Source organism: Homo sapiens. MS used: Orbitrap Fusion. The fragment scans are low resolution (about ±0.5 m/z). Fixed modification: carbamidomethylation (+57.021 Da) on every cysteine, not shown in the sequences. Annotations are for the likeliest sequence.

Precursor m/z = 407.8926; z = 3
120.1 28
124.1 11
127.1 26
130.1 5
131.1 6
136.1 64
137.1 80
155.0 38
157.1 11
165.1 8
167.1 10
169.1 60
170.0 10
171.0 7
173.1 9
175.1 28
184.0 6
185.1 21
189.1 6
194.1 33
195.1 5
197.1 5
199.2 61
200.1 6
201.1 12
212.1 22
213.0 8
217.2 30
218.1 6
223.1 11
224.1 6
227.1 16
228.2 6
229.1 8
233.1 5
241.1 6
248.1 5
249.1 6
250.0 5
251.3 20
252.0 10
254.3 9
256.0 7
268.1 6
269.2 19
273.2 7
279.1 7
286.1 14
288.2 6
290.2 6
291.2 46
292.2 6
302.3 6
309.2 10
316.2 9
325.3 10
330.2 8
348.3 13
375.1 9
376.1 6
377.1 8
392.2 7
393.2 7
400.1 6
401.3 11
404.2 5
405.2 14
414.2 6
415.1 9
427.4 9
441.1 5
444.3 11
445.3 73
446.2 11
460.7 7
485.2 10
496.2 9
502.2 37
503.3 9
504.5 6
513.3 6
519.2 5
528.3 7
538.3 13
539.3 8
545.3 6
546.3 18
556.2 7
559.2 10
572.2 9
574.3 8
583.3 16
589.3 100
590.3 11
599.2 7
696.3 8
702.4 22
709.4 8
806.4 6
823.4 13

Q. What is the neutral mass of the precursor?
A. It is 1220.656 Da, since (m/z − 1.00728) × 3 gives that value.

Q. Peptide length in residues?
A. The peptide has 11 residues.

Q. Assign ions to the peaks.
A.
155.0 → y1
291.2 → y2
348.3 → y3
445.3 → y4
223.1 → y4^2
546.3 → y5
709.4 → y6
823.4 → y7
460.7 → y8^2
302.3 → b3
513.3 → b5
137.1 → y1-H2O
273.2 → y2-H2O
227.1 → b2-H2O
217.2 → a2
136.1 → immonium Y
446.2 → y4 isotope

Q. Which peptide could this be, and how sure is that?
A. IMGPNYTPGK[Label:13C(6)15N(2)]K[Label:13C(6)15N(2)]
Estimated probability: 99%

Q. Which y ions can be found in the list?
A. y1, y2, y3, y4, y5, y6, y7 and y8.